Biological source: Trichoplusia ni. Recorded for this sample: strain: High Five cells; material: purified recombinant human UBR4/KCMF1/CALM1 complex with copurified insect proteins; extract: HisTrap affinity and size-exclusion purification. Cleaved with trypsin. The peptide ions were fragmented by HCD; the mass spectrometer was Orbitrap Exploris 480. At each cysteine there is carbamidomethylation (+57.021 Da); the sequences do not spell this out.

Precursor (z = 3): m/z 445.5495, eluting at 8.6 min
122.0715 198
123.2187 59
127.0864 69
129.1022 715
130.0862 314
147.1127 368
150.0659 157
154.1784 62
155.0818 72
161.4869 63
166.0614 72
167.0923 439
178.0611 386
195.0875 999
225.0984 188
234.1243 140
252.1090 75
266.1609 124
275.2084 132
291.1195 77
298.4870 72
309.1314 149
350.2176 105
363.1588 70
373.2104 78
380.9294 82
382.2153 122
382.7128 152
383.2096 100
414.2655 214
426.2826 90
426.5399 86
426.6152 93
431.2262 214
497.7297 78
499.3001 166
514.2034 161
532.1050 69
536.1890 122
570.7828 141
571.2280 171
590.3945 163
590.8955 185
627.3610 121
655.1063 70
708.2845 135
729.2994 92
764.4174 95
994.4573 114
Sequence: GHNFDHQSHKK, probability 0.99
Molecular formula: C57H83N21O17
Theoretical neutral mass: 1333.6276 Da
Precursor error: -0.7 ppm
Matched intensity: 57%
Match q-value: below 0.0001
From protein: Zinc finger protein Xfin-like (LOC113492953, A0A7E5VE32)
Species: Trichoplusia ni
Measured neutral mass: 1333.627 Da
Order taken from the database: G1-H2, F4-D5, S8-H9
Explained peaks: {"147.1127": "y1", "275.2084": "y2", "499.3001": "y4", "627.3610": "y5", "764.4174": "y6", "382.7128": "y6 2+", "570.7828": "y9 2+", "195.0875": "b2", "309.1314": "b3", "571.2280": "b5", "708.2845": "b6", "129.1022": "y1-H2O", "130.0862": "y1-NH3", "291.1195": "b3-H2O", "167.0923": "a2", "225.0984": "int. SH", "252.1090": "int. HN", "266.1609": "int. HK", "514.2034": "int. HNFD"}